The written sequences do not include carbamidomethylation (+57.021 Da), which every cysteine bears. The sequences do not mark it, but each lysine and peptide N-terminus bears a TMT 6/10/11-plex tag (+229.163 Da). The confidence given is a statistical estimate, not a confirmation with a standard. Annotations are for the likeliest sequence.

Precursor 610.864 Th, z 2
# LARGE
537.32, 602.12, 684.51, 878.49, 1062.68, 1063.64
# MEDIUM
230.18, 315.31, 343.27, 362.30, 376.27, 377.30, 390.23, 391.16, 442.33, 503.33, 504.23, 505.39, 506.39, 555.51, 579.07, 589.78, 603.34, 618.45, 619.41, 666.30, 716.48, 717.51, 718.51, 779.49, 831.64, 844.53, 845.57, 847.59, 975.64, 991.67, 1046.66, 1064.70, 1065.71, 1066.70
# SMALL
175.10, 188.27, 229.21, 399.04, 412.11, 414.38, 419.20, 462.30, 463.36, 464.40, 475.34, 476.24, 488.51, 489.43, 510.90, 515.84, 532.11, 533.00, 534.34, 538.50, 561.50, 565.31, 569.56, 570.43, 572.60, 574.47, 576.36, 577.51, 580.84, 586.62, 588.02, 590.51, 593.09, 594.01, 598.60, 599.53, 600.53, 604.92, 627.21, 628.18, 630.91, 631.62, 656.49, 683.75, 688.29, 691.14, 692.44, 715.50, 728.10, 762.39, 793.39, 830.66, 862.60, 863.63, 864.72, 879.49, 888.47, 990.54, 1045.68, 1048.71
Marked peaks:
* 175.10 = y1 +R
* 537.32 = y4 +YQA
* 666.30 = y5 +E
* 779.49 = y6 +L
* 390.23 = y6++
* 878.49 = y7 +V
* 343.27 = b1 +L
* 442.33 = b2 +V
* 555.51 = b3 +L
* 684.51 = b4 +E
* 847.59 = b5 +Y
* 975.64 = b6 +Q
* 1046.66 = b7 +A
* 229.21 = y2-NH3
* 762.39 = y6-NH3
* 315.31 = a1
* 414.38 = a2
* 656.49 = a4
* 602.12 = parent-H2O++
* 538.50 = y4 13C
* 879.49 = y7 13C
Possible sequences:
1. LVLEYQAR | high, 99%
Modified residues: only the fixed ones
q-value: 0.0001
Source protein: Disabled homolog 2-interacting protein (DAB2IP, Q5VWQ8)
Residues: 1073-1080
Neutral mass: 1219.713 Da

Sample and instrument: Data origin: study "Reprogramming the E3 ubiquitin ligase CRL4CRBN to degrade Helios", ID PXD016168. The biological material was derived from Homo sapiens. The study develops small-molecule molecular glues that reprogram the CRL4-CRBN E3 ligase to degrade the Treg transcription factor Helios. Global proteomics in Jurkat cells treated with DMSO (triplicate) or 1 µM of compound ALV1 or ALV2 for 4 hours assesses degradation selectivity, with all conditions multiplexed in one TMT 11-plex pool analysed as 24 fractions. Recorded for this sample: run type: fraction series; strain: Jurkat; material: cells; health: T-cell acute lymphoblastic leukemia cell line; time: 4 hours; tmt channels: vehicle (DMSO) x3, ALV1 1 µM, ALV2 1 µM; fraction: 11. The sample was digested using trypsin. Instrument used: Orbitrap Fusion Lumos. Fragmentation used: CID. MS2 resolution: low (0.5 m/z tolerance).